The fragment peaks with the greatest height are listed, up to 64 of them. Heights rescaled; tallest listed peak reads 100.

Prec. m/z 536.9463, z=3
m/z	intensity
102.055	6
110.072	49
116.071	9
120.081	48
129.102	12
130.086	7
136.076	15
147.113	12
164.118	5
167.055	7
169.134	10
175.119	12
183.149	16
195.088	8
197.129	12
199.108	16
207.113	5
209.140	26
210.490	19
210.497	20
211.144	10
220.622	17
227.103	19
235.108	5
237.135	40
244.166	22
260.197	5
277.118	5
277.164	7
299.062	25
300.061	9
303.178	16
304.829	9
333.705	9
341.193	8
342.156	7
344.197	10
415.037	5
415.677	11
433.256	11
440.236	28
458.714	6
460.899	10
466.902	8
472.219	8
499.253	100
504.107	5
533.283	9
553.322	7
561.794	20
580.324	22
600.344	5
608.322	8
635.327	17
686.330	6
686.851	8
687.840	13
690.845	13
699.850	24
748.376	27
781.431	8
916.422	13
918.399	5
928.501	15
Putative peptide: LPEFGHFDLLHGAR (prob. 99%)
Modifications: none | Formula: C75H109N21O19 | Monoisotopic mass: 1607.8209 Da | Precursor mass error: -2.4 ppm | Explained intensity: 51% | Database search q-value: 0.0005
Annotated peaks:
175.12 → y1
303.18 → y3
440.24 → y4
220.62 → y4^2
553.32 → y5
277.16 → y5^2
333.71 → y6^2
781.43 → y7
928.50 → y8
533.28 → y9^2
561.79 → y10^2
635.33 → y11^2
699.85 → y12^2
466.90 → y12^3
748.38 → y13^2
499.25 → y13^3
211.14 → b2
472.22 → b8^2
690.85 → y12-18^2
183.15 → a2
342.16 → FGH internal
102.06 → imm(E)
110.07 → imm(H)
120.08 → imm(F)

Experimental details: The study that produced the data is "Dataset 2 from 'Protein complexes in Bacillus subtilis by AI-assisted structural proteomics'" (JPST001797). Sample: Bacillus subtilis subsp. subtilis str. 168. Sample details: strain: 168; material: cell debris (insoluble fraction); treatment: in-cell crosslinking with DSSO; fraction: SCX 14. The proteins underwent trypsin digestion. Instrument = Q Exactive HF.